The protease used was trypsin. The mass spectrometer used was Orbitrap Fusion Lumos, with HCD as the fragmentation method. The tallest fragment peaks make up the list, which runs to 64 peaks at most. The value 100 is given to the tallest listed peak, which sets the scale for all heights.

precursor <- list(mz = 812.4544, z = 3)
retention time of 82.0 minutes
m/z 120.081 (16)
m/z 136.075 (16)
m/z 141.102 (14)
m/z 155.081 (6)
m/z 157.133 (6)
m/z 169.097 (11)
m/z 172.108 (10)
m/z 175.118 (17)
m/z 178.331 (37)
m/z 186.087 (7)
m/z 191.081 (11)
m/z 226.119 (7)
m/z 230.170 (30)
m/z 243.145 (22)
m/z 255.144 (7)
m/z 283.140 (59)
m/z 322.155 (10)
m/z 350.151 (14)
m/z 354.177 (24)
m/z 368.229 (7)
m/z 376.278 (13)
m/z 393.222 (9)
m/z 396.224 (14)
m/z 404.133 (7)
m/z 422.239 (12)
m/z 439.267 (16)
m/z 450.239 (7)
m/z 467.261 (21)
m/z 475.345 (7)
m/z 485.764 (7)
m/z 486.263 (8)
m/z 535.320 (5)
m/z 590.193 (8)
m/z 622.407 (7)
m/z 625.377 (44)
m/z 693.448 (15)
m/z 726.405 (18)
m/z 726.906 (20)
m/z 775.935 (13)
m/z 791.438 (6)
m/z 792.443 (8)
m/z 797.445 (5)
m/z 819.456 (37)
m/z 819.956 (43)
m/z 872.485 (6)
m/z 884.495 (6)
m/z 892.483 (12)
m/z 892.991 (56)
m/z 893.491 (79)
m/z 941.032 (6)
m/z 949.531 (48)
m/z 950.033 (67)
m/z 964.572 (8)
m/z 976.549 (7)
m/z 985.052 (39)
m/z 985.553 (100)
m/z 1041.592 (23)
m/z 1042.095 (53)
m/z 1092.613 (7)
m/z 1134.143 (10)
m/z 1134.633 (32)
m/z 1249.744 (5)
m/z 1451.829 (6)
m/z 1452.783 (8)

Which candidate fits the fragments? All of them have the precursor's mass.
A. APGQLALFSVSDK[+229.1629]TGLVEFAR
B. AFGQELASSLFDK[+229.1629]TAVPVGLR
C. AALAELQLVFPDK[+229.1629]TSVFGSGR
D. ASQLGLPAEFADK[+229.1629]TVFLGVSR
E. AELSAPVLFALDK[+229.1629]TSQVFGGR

A, i.e. APGQLALFSVSDK[+229.1629]TGLVEFAR.

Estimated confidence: 99%
Fragment matches: 893.491 y14²⁺ 13C | 950.033 y15²⁺ 13C | 283.140 PGQ internal | 892.991 y14²⁺ | 1042.095 y17²⁺ 13C | 949.531 y15²⁺ | 625.377 y9²⁺ | 819.956 y13²⁺ 13C | 985.052 y16²⁺ | 819.456 y13²⁺ | 230.170 cleaved tag | 354.177 b4 | 1041.592 y17²⁺ | 467.261 b5 | 726.906 y11²⁺ 13C | 726.405 y11²⁺ | 175.118 y1 | 120.081 immonium F | 439.267 a5 | 396.224 y7²⁺ | 141.102 a2 | 775.935 y12²⁺ | 892.483 y8 | 169.097 b2 | 1134.143 y19²⁺ | 393.222 y3 | 450.239 b5-NH3 | 226.119 b3 | 791.438 y7 | 1249.744 y9